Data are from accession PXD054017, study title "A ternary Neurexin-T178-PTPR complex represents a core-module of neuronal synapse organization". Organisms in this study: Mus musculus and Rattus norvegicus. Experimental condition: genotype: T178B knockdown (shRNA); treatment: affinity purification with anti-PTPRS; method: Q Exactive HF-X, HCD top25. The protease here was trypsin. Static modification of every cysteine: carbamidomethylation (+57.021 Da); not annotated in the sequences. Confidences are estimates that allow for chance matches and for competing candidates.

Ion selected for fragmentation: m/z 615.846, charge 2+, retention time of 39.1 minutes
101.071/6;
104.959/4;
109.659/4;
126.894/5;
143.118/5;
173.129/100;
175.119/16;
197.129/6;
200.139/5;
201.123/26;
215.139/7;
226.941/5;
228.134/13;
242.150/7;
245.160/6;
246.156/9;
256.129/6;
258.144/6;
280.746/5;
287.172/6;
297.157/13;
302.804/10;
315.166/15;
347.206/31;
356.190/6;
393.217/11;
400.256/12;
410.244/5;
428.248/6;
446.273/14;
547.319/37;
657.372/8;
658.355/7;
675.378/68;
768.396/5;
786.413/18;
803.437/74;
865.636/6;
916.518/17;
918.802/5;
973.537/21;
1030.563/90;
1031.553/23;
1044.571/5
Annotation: 101.071 (imm. Q), 173.129 (a2), 175.119 (y1), 201.123 (b2), 228.134 (int. LGG), 242.150 (int. LQ), 246.156 (y2), 258.144 (b3), 287.172 (a4), 297.157 (b4-H2O), 315.166 (b4), 347.206 (y3), 356.190 (int. GGLQ), 393.217 (y7-H2O(2+)), 400.256 (a5), 410.244 (b5-H2O), 428.248 (b5), 446.273 (y4), 547.319 (y5), 657.372 (y6-H2O), 658.355 (y6-NH3), 675.378 (y6), 768.396 (b8-NH3), 786.413 (y7-NH3), 803.437 (y7), 916.518 (y8), 973.537 (y9), 1030.563 (y10)
Assignment: SLGGLQQTVTAR
Probability: 0.99
Modified residues: none | Molecular formula: C51H91N17O18 | Calculated mass: 1229.6728 Da | Share of listed intensity explained: 86% | Bond coverage: 10 of 11 | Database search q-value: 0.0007 | Neutral mass: 1229.677 Da | Termini: one end was not made by the enzyme | Order not fixed by the main ion series: S1-L2